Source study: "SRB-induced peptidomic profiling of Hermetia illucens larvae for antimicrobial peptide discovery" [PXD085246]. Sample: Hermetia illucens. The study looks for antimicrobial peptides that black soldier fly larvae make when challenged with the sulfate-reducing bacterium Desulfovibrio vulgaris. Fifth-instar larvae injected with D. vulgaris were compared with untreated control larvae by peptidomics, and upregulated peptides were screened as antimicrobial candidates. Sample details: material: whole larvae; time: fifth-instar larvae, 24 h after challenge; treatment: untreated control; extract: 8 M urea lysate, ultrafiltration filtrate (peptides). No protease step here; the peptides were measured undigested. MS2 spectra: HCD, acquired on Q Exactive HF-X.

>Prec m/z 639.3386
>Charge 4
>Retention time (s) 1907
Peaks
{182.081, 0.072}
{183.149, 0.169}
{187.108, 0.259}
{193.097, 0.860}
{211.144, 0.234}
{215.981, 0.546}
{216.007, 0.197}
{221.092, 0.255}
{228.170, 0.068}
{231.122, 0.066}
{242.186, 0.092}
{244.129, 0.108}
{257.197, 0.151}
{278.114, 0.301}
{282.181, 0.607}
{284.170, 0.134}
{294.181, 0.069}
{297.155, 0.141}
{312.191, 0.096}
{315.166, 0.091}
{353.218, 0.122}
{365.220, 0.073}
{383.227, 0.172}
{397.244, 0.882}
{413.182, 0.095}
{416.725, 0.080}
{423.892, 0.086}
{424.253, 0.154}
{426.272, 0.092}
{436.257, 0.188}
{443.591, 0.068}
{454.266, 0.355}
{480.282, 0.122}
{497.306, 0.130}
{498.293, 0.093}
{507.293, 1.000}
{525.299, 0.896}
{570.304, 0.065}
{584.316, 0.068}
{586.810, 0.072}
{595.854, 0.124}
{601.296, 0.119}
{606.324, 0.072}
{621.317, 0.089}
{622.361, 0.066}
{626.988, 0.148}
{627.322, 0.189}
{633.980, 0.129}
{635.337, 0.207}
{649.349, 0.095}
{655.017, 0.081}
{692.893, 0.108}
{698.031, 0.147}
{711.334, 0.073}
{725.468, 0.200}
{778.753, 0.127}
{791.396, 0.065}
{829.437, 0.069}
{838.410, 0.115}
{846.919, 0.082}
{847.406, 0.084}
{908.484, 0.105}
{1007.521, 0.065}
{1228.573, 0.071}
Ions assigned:
| m/z | ion |
|---|---|
| 284.170 | y2 +KH |
| 725.468 | y6 |
| 595.854 | y11^2 |
| 692.893 | y13^2 +GH |
| 908.484 | y17^2 |
| 778.753 | y22^3 |
| 584.316 | y22^4 |
| 221.092 | b2 +GY |
| 278.114 | b3 +G |
| 711.334 | b14^2 |
| 193.097 | a2 |
Sequences that fit: {"GYGYGLKSASWGHGIASHSLIKKH": 0.90}
Mods: none
Elemental formula: C117H176N34O31
Calculated monoisotopic mass: 2553.3241 Da
Mass error: +0.5 ppm
Intensity explained: 20%
Cleavages seen: 8 of 23
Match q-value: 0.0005
Stretches of unproven order: G1-Y2, Y4-K7, S8-W11, G12-H13, I15-H18, S19-K22, K23-H24